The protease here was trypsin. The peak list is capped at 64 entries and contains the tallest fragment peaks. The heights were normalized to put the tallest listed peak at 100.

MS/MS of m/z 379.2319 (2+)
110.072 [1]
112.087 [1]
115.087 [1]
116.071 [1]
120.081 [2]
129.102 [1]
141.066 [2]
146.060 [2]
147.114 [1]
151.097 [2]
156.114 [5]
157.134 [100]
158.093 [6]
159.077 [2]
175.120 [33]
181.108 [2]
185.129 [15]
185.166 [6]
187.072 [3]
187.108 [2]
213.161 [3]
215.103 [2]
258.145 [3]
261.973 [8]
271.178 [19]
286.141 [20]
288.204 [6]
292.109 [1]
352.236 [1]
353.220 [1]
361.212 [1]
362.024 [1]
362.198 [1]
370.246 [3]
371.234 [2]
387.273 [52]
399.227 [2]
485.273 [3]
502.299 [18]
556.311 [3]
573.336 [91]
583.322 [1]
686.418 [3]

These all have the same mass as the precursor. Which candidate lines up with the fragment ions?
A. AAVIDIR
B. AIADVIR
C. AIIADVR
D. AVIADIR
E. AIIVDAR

B.

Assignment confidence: 0.99
Labelled peaks:
- Imm-R-NH3, 112.087
- a2, 157.134
- y1-NH3, 158.093
- internal AD-CO, 159.077
- y1, 175.120
- b2, 185.129
- internal VI-CO, 185.166
- internal AD, 187.072
- internal DV-CO, 187.108
- internal VI, 213.161
- internal DV, 215.103
- y2-NH3, 271.178
- internal ADV, 286.141
- y2, 288.204
- y3-NH3, 370.246
- y3, 387.273
- internal IADV, 399.227
- y4-NH3, 485.273
- y4, 502.299
- y5-NH3, 556.311
- y5, 573.336
- y6, 686.418